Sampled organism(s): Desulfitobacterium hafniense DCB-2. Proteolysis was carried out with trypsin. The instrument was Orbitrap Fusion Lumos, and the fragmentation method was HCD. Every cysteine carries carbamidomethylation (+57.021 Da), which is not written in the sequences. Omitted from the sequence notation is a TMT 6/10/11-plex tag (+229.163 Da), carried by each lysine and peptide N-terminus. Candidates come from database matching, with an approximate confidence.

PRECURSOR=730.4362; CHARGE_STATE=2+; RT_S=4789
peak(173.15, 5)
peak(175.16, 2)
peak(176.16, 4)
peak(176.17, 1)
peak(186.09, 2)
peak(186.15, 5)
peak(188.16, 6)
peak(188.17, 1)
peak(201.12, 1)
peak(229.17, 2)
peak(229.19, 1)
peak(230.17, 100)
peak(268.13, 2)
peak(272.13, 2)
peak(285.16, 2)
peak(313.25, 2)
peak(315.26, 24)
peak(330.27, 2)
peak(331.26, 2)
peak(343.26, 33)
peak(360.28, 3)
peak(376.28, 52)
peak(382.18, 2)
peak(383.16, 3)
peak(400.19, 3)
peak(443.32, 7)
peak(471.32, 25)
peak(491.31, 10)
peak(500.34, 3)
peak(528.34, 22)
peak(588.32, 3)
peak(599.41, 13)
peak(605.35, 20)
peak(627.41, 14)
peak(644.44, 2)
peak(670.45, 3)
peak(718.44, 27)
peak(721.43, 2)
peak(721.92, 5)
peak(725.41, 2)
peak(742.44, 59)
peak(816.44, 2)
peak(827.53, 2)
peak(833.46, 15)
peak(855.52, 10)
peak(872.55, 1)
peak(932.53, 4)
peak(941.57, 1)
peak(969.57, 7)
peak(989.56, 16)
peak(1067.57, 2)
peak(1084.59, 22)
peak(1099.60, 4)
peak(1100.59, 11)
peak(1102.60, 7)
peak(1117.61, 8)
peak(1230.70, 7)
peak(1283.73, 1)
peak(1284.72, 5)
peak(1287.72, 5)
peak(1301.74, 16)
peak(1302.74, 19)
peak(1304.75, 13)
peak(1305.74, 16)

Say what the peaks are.
y1 +K (376.28), y2 +D (491.31), y3 +N (605.35), y4 +I (718.44), y5 +D (833.46), y6 +V (932.53), y7 +G (989.56), y8 +Q (1117.61), b1 +L (343.26), b2 +Q (471.32), b3 +G (528.34), b4 +V (627.41), b5 +D (742.44), b6 +I (855.52), b7 +N (969.57), b8 +D (1084.59), y3-NH3 (588.32), y5-NH3 (816.44), y8-H2O (1099.60), y8-NH3 (1100.59), b5-NH3 (725.41), b8-NH3 (1067.57), a1 (315.26), a2 (443.32), a3 (500.34), a4 (599.41), a6 (827.53), a7 (941.57), parent-H2O^2+ (721.43), parent-NH3^2+ (721.92), internal-QG (186.09), internal-GVD (272.13), internal-QGV (285.16), internal-QGVD (400.19), intact tag (230.17)

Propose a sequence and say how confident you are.
#1 LQGVDINDK: 0.99